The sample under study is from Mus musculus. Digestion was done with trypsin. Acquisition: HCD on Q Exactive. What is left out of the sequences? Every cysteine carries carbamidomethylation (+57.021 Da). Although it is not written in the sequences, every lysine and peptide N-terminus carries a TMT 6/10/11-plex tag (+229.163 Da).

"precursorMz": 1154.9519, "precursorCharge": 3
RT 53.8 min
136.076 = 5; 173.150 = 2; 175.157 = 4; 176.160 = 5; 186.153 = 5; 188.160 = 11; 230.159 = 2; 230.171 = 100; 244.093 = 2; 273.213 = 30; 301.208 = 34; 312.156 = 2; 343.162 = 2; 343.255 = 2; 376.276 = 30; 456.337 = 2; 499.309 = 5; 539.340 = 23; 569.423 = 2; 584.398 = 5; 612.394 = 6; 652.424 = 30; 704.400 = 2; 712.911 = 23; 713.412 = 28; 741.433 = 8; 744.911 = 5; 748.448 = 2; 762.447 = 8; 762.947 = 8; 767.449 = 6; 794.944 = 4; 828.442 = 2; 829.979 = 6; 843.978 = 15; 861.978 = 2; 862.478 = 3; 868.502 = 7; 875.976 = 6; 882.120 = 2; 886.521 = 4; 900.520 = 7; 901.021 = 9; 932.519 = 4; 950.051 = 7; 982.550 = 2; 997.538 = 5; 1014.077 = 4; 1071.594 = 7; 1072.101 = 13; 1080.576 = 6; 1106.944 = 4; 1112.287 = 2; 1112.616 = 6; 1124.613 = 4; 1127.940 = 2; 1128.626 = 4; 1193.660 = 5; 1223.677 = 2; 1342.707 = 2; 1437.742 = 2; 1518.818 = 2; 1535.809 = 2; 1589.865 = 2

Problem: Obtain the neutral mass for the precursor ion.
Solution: Computed: 3461.834 Da. Method: (m/z − 1.00728) × 3.

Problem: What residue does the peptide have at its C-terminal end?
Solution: Lysine, i.e. K.

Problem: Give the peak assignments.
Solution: 376.276: y1 +K; 539.340: y2 +Y; 652.424: y3 +L; 767.449: y4 +D; 868.502: y5 +T; 997.538: y6 +E; 301.208: b1 +A; 499.309: b3 +PT; 612.394: b4 +I; 741.433: b5 +E; 744.911: b9++; 875.976: b11++ +VY; 932.519: b12++ +I; 1080.576: y7-CH4SO; 1193.660: y8-CH4SO; 1535.809: y11-CH4SO; 273.213: a1; 584.398: a4; 343.162: internal VQD; 136.076: Imm-Y; 230.171: cleaved tag

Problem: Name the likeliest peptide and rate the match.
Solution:
#1 APTIEQM[+15.9949]KDVYIVQDLM[+15.9949]ETDLYK | 99%

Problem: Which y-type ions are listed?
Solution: y1, y2, y3, y4, y5 and y6.

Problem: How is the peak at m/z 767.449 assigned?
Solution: That's y4 at m/z 767.449, in other words the last 4 residues (DLYK), charge 1+.

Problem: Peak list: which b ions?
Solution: b1, b3, b4, b5, b9, b11 and b12.

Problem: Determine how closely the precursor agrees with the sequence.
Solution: That is an error of +1.6 ppm, since the calculated m/z is 1154.9500.